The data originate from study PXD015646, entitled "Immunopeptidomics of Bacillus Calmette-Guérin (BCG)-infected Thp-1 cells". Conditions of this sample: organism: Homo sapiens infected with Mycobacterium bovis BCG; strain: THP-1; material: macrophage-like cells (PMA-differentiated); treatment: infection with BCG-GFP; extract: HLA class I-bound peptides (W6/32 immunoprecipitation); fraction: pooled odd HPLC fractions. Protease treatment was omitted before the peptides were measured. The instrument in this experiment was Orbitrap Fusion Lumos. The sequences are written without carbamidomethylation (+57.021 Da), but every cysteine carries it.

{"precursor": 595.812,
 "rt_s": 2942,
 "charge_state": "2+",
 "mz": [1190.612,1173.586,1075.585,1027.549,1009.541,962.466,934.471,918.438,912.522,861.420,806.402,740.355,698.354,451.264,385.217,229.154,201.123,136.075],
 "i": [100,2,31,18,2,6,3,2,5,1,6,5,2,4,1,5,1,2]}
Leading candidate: DLRPEEIRY
Confidence in the match: 99%
Also possible: nothing close
PTMs: none
Backbone bonds with an ion: 4 of 8
Protein: Carbohydrate sulfotransferase 14 (CHST14, Q8NCH0)
Position in protein: 193-201
Order not fixed by the main ion series: L2-R3, P4-E6, I7-R8
Assigned peaks: Imm-Y (136.075), a2 (201.123), b3 (385.217), y3 (451.264), b6 (740.355), y6 (806.402), b8 (1009.541), y8 (1075.585), precursor (1190.612)